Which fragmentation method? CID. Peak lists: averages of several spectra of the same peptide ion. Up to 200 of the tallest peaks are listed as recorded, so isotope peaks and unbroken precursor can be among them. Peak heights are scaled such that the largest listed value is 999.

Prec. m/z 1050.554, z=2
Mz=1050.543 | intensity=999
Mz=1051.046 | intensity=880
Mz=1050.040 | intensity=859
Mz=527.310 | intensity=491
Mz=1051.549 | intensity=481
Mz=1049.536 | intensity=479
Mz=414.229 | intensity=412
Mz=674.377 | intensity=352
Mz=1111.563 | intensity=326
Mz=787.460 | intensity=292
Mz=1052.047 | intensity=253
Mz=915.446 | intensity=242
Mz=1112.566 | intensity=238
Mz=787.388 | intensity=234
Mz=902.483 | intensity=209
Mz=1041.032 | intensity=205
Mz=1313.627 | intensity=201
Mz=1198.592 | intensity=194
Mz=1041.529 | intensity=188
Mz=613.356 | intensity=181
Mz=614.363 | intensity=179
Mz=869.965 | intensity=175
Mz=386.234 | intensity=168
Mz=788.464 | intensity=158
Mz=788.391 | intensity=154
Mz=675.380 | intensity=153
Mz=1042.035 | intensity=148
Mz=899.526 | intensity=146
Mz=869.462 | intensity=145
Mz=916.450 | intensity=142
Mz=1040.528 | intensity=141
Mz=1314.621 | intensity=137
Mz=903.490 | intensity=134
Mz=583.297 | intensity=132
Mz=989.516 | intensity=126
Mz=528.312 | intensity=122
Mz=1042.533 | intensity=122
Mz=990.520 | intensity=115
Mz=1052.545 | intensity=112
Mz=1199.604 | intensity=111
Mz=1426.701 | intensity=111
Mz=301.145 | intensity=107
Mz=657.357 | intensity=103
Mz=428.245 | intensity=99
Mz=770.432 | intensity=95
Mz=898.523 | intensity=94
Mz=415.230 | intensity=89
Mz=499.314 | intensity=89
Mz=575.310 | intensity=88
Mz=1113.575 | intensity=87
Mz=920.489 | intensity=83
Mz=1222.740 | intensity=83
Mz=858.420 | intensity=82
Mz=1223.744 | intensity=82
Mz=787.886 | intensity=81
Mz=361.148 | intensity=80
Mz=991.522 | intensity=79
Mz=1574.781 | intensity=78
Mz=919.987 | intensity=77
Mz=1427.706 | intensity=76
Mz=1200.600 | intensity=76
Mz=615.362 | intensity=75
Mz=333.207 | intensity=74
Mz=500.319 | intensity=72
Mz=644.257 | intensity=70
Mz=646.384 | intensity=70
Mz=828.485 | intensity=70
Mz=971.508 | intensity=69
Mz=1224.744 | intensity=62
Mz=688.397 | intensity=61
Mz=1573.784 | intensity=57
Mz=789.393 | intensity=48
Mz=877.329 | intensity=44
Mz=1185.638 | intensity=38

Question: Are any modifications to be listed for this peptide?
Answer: Nope.

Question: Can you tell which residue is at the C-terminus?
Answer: That is lysine (K).

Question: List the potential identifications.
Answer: VSNIIFLDSPVGAGFSYSVK, 99%

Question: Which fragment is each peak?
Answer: 333.207 -> y3 | 583.297 -> y5 | 787.388 -> y7 | 858.420 -> y8 | 915.446 -> y9 | 1111.563 -> y11 | 1198.592 -> y12 | 1313.627 -> y13 | 1426.701 -> y14 | 1573.784 -> y15 | 301.145 -> b3 | 414.229 -> b4 | 527.310 -> b5 | 674.377 -> b6 | 787.460 -> b7 | 902.483 -> b8 | 989.516 -> b9 | 1185.638 -> b11 | 657.357 -> b6-NH3 | 770.432 -> b7-NH3 | 971.508 -> b9-H2O | 386.234 -> a4 | 499.314 -> a5 | 646.384 -> a6 | 1050.543 -> parent++ | 428.245 -> int SNII | 415.230 -> b4 isotope | 528.312 -> b5 isotope | 675.380 -> b6 isotope | 788.391 -> y7 isotope | 788.464 -> b7 isotope | 789.393 -> y7 2nd isotope | 903.490 -> b8 isotope | 916.450 -> y9 isotope | 990.520 -> b9 isotope | 991.522 -> b9 2nd isotope | 1051.046 -> parent++ isotope | 1051.549 -> parent++ 2nd isotope | 1052.047 -> parent++ 3rd isotope | 1112.566 -> y11 isotope | 1113.575 -> y11 2nd isotope | 1199.604 -> y12 isotope | 1200.600 -> y12 2nd isotope | 1314.621 -> y13 isotope | 1427.706 -> y14 isotope | 1574.781 -> y15 isotope

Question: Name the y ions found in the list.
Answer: y3, y5, y7, y8, y9, y11, y12, y13, y14 and y15.

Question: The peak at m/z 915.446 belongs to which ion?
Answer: m/z 915.446 represents y9, namely the last 9 residues (GAGFSYSVK), charge 1+.

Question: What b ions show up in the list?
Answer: b3, b4, b5, b6, b7, b8, b9 and b11.